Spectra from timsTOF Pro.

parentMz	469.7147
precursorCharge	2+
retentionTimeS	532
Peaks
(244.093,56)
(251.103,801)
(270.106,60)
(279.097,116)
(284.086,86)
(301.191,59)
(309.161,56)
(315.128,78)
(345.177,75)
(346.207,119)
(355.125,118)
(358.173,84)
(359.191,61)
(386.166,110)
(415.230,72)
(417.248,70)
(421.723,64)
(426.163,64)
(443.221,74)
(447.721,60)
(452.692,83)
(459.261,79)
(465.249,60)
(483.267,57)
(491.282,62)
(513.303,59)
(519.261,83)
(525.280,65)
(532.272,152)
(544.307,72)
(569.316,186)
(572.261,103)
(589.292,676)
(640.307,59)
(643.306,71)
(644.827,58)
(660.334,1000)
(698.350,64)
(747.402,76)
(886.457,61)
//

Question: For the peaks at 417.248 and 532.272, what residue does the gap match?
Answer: It works out to 115.024, which fits aspartate (D) (residue mass 115.027).

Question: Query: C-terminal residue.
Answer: Lysine [K].

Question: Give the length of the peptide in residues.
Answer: Number of residues: 9.

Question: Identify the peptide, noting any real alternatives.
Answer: {"DYAGDAAQK": "secure, 99%"}

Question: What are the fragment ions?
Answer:
y3	346.207
y4	417.248
y5	532.272
y6	589.292
y7	660.334
b2	279.097
y6-NH3	572.261
y7-NH3	643.306
a2	251.103
int(AGD)	244.093
int(AGDA)	315.128
int(DAAQ)	386.166

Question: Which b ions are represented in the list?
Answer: b2.

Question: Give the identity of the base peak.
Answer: That peak, m/z 660.334, is y7: the last 7 residues (AGDAAQK), charge 1+.